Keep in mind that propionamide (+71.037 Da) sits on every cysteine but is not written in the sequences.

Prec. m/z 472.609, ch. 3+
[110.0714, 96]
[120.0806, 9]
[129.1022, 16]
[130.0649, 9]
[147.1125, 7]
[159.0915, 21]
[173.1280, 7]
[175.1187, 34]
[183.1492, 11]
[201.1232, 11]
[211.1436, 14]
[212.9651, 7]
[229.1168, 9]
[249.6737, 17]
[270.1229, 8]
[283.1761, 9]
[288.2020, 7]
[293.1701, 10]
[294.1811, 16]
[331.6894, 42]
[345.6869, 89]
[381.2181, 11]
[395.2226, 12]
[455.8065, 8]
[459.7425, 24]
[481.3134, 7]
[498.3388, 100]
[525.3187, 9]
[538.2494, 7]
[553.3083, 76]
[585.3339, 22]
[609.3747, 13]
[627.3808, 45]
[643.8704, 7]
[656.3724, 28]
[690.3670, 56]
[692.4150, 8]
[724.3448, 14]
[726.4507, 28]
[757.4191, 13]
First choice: (fo)-TVRPAHVEPLLR
How sure: likely, 75%
Runners-up: none close
Assigned peaks: 110.0714 imm. H, 175.1187 y(1)+, 183.1492 internal-PL-CO, 201.1232 a(2)+, 211.1436 internal-PL, 229.1168 b(2)+, 249.6737 y(4)++, 288.2020 y(2)+, 345.6869 b(6)++, 395.2226 b(7)++, 459.7425 b(8)++, 481.3134 y(4)-NH3+, 498.3388 y(4)+, 553.3083 b(5)+, 609.3747 y(5)-H2O+, 627.3808 y(5)+, 690.3670 b(6)+, 726.4507 y(6)+

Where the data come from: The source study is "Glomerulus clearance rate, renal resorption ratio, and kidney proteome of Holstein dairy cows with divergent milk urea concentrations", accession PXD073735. The sample under study is from Bos taurus. Sample details: strain: German Holstein; material: kidney cortex and medulla; medium: total mixed ration, 15% crude protein. Digestion enzyme: trypsin. The instrument used was Q Exactive HF.